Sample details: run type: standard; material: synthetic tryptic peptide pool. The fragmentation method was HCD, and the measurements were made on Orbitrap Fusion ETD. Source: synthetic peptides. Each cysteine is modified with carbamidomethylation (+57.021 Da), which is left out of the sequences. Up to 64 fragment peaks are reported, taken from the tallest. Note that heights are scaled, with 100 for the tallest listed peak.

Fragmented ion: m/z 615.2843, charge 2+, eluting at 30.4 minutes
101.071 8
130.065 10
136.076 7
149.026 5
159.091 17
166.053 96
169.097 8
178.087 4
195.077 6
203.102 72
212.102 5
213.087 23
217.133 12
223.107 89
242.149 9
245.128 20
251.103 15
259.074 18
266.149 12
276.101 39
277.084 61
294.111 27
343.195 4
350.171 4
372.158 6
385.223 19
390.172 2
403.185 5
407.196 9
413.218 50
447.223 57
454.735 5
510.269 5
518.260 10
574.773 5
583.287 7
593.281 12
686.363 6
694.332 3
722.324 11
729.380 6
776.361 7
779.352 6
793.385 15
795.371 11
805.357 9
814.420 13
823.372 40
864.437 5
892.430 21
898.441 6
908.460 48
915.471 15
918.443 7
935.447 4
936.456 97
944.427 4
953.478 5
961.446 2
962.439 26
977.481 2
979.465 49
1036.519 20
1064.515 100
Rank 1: SYWRETLQM[Oxidation]
Confidence in the match: 0.99
Competing matches: none close
Modified residues: oxidation on M9
Calculated monoisotopic mass: 1228.5547 Da
Precursor error: -0.5 ppm
Bond coverage: 7 of 8
Neutral mass: 1228.554 Da
Residues whose order the peaks leave open: S1-Y2
Fragment assignments:
- 101.071: immonium Q
- 136.076: immonium Y
- 159.091: immonium W
- 166.053: y1
- 223.107: a2
- 242.149: int. LQ
- 251.103: b2
- 276.101: y2-18
- 277.084: y2-17
- 294.111: y2
- 343.195: y3-64
- 390.172: y3-17
- 403.185: b6-18^2
- 407.196: y3
- 583.287: prec-64^2
- 593.281: b4
- 694.332: a5
- 722.324: b5
- 776.361: y6-17
- 793.385: y6
- 805.357: b6-18
- 823.372: b6
- 908.460: a7
- 915.471: y7-64
- 918.443: b7-18
- 936.456: b7
- 961.446: y7-18
- 962.439: y7-17
- 979.465: y7
- 1036.519: a8
- 1064.515: b8